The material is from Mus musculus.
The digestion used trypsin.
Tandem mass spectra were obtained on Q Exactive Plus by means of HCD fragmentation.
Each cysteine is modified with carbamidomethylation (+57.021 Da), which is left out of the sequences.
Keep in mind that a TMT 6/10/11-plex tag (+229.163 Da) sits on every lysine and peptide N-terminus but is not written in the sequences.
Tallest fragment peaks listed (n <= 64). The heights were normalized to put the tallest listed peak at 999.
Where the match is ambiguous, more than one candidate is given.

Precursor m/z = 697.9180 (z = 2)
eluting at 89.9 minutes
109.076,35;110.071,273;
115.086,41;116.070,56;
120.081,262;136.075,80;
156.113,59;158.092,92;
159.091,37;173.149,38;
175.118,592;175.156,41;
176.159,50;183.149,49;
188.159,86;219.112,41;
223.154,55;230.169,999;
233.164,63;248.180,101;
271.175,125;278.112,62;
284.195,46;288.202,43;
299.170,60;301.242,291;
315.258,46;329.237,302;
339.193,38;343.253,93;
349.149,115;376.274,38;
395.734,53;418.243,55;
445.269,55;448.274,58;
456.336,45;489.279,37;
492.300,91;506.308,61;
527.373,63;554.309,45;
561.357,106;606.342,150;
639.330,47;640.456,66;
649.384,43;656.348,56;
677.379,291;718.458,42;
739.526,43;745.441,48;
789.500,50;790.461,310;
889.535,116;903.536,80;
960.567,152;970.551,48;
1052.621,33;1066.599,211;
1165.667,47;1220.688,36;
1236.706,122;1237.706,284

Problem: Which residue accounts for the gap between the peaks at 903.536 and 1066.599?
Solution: A gap of 163.063 fits tyrosine (Y), residue mass 163.063.

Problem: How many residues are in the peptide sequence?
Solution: The peptide has 10 residues.

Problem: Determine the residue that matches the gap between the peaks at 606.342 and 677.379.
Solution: Subtraction gives 71.037, which matches the residue mass of alanine (A) (71.037).

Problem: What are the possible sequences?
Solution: VYNALVAFIR
Conf.: 0.99

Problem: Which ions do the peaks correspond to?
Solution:
120.081,immonium F
136.075,immonium Y
158.092,y_1-NH3
175.118,y_1
219.112,AF internal
230.169,tag ion
271.175,y_2-NH3
278.112,YN internal
284.195,ALV internal
288.202,y_2
299.170,NAL internal
301.242,a_1
329.237,b_1
349.149,YNA internal
418.243,y_3-NH3
489.279,y_4-NH3
492.300,b_2
506.308,y_4
606.342,b_3
649.384,a_4
677.379,b_4
718.458,y_6
789.500,y_7
790.461,b_5
889.535,b_6
903.536,y_8
960.567,b_7
1066.599,y_9

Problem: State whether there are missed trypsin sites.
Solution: No missed sites.

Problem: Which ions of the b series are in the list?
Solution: b1, b2, b3, b4, b5, b6 and b7.

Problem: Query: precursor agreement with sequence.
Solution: The error is -5.0 ppm, given a calculated m/z of 697.9215.

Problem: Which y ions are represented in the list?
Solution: y1, y2, y4, y6, y7, y8 and y9.